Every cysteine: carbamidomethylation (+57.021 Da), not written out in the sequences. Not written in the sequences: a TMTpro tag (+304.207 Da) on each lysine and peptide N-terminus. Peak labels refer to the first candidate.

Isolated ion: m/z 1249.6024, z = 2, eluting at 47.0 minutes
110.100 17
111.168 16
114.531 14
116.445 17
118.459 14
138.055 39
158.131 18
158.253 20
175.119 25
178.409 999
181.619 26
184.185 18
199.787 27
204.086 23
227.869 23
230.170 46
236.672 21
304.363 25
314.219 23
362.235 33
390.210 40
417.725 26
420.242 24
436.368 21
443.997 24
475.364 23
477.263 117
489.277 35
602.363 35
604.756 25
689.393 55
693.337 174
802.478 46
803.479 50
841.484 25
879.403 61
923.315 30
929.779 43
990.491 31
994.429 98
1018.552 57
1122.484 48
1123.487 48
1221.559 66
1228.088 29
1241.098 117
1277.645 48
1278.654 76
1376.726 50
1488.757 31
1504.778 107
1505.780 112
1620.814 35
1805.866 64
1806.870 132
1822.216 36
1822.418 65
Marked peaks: y1 175.119, y3 390.210, y4 489.277, y5 602.363, y6 689.393, y7 802.478, y9 1018.552, y11 1277.645, y12 1376.726, y13 1504.778, y16 1805.866, b1 362.235, b2 477.263, b4 693.337, b6 879.403, b7 994.429, b8 1122.484, b9 1221.559, precursor-NH3++ 1241.098, b8 isotope 1123.487, y13 isotope 1505.780, y16 isotope 1806.870
Leading candidate: GDTDGEDQVCVSEISIVTNR
Match confidence: almost certain
Modified residues: only the fixed ones | Monoisotopic mass: 2497.1927 Da | Precursor mass error: -1.0 ppm | Bond coverage: 14 of 19 | From protein: Aftiphilin (AFTPH, Q6ULP2) | Protein's organism: Homo sapiens | Measured neutral mass: 2497.190 Da | Residues whose order the peaks leave open: T3-D4, G5-E6, C10-V11, S12-E13, T18-N19

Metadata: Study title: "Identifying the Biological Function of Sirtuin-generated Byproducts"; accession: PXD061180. Taxonomy: Homo sapiens. Sample details: strain: HCT116; material: cell lysate; extract: soluble fraction after 48-58 °C heat gradient; multiplexed treatments: water control, O-acetyl-ADP-ribose, ADP-ribose, nicotinamide, NAD, AMP (1 mM each). Protein cleavage by trypsin. Note that the data were acquired on Orbitrap Fusion Lumos with HCD fragmentation.